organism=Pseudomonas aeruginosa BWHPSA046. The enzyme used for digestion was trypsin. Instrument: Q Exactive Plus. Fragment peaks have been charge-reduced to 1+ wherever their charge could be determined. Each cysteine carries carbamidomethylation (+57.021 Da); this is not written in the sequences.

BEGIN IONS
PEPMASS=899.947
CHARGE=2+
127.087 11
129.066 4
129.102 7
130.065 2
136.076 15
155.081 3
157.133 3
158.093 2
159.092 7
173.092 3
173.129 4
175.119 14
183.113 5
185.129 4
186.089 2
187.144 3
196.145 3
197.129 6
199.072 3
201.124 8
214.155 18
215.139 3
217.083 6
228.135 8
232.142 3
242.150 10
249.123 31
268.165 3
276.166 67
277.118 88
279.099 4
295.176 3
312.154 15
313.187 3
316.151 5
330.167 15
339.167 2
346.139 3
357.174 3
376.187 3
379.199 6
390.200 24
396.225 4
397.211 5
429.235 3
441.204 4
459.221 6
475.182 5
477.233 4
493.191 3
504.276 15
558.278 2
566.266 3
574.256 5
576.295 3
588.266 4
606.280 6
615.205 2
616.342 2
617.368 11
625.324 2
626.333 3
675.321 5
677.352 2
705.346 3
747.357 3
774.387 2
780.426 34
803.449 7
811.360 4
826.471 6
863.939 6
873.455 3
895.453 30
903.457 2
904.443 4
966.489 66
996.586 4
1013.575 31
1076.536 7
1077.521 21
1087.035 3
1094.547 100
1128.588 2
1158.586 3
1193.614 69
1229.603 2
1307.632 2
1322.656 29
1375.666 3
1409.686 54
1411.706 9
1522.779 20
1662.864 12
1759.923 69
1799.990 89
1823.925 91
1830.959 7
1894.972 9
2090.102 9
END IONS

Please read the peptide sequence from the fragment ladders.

Precursor record: m/z 899.947 | charge 2+ | neutral mass 1797.879 Da.

The y series is read from the C-terminus and starts from water plus a proton (19.018):
y1 175.119: +156.101 = R
y2 276.166: +101.047 = T
y4 504.276: +228.110 = a mass that would fit D + L/I, or E + V, or M + P
y5 617.368: +113.092 = L/I
y6 780.426: +163.058 = Y
y7 895.453: +115.027 = D
y8 966.489: +71.036 = A
y9 1094.547: +128.058 = Q
y10 1193.614: +99.067 = V
y11 1322.656: +129.042 = E
y12 1409.686: +87.030 = S
y13 1522.779: +113.093 = L/I
Step from the final y ion to the whole peptide (MH+): 276.11 = a mass that would fit E + F

From the N-terminus, the b series, with one proton (1.007) as its origin:
b2 277.118: +276.111 = a mass that would fit E + F
b3 390.200: +113.082 = L/I
b4 477.233: +87.033 = S
b5 606.280: +129.047 = E
b6 705.346: +99.066 = V
b8 904.443: +199.097 = a mass that would fit A + Q

Sequence with mass gaps: <gap 276.111>LSEVQADYL<gap 228.110>TR. L = Leu or Ile.

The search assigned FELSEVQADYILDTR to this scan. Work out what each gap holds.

276.111 = FE (calculated 276.111)
228.110 = LD (calculated 228.111)
The peptide's calculated mass is 1797.878 Da.

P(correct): 99%
Peaks accounted for: y1 (175.119) | y2 (276.166) | y4 (504.276) | y5 (617.368) | y6 (780.426) | y7 (895.453) | y8 (966.489) | y9 (1094.547) | y10 (1193.614) | y11 (1322.656) | y12 (1409.686) | y13 (1522.779) | b2 (277.118) | b3 (390.200) | b4 (477.233) | b5 (606.280) | b6 (705.346) | b8 (904.443) | y1-NH3 (158.093) | y9-H2O (1076.536) | y9-NH3 (1077.521) | b4-H2O (459.221) | b5-H2O (588.266) | a2 (249.123) | a6 (677.352) | internal LS-CO (173.129) | internal LS-H2O (183.113) | internal SE-H2O (199.072) | internal LS (201.124) | internal SE (217.083) | internal VQ (228.135) | internal DY (279.099) | internal ELS-H2O (312.154) | internal SEV (316.151) | internal ELS (330.167) | internal EVQ-H2O (339.167) | internal EVQ (357.174) | internal LSEV (429.235) | Y immonium (136.076)